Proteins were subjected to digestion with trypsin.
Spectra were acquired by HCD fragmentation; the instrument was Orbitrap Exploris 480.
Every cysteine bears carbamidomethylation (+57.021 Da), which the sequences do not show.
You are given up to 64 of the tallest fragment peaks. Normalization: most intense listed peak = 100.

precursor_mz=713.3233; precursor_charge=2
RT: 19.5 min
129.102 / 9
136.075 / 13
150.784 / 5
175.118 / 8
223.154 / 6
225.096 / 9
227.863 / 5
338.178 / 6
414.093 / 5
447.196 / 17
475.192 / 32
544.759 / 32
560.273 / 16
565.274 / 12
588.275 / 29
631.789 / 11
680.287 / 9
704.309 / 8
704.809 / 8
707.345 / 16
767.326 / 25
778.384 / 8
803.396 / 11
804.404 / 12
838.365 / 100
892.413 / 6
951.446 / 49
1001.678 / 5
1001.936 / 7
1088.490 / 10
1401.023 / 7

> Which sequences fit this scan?
YSSHIASDENFR (prob. 99%)

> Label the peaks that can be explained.
ion	m/z
Y immonium	136.075
y1	175.118
internal-SH	225.096
internal-SHI	338.178
a4	447.196
b4	475.192
y9^2+	544.759
y4	565.274
b5	588.275
y11^2+	631.789
y5	680.287
precursor-18^2+	704.309
precursor-17^2+	704.809
y6	767.326
y7	838.365
y8	951.446
y9	1088.490